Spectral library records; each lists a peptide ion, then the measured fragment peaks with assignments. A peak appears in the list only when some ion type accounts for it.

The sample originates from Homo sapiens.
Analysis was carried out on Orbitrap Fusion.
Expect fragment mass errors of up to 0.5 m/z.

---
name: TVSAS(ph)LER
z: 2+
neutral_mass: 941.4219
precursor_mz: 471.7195
msms:
  158.09: 54  # y1-NH3
  175.10: 437  # y1
  183.19: 63  # b2-H2O
  201.15: 1000  # b2
  288.25: 507  # b3
  399.26: 117  # y3-H2O
  541.37: 149  # b6-H3PO4
  542.33: 53  # b6-H3PO4 isotope
  637.32: 41  # y5-H2O
  655.26: 134  # y5
How sure: 98%